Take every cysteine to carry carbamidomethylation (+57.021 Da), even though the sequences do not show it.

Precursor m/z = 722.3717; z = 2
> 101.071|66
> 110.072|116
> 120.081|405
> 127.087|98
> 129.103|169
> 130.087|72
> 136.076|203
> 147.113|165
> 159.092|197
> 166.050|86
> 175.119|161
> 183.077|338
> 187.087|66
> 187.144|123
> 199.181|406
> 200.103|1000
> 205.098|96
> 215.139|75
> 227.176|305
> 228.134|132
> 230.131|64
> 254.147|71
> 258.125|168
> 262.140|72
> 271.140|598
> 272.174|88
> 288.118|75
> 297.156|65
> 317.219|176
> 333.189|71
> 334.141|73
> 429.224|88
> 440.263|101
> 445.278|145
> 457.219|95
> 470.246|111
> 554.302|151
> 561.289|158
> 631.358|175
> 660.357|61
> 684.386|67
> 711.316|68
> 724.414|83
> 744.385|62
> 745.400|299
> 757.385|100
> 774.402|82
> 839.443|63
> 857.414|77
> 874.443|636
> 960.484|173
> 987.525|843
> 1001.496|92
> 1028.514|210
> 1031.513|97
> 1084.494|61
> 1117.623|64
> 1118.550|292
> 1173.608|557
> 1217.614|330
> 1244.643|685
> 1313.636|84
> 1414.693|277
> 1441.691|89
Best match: AQAWLENWQGLK
Chance of being right: 0.99
Alternatives: none found
Molecular formula: C67H98N18O18; Mass error: -1.2 ppm; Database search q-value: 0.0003; Order taken from the database: A1-Q2, G10-L11
Peak labels: 147.11 = y(1) +K | 317.22 = y(3) +GL | 445.28 = y(4) +Q | 631.36 = y(5) +W | 745.40 = y(6) +N | 874.44 = y(7) +E | 987.53 = y(8) +L | 1173.61 = y(9) +W | 1244.64 = y(10) +A | 200.10 = b(2) +AQ | 271.14 = b(3) +A | 457.22 = b(4) +W | 129.10 = y(1)-H2O | 130.09 = y(1)-NH3 | 857.41 = y(7)-NH3 | 183.08 = b(2)-NH3 | 429.22 = a(4) | 230.13 = internal AW-CO | 258.13 = internal AW | 101.07 = imm(Q) | 159.09 = imm(W)

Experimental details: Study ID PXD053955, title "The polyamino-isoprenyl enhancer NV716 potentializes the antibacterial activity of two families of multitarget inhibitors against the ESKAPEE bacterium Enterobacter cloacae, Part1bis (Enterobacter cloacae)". Material from Enterobacter cloacae was analysed. Conditions of this sample: strain: ATCC 23355; material: cell lysate; extract: streptavidin enrichment of click-labelled proteins. The proteins underwent trypsin digestion. The spectra were recorded on Q Exactive Plus. Processing: isotope clusters collapsed and converted to charge 1; other peaks left as measured.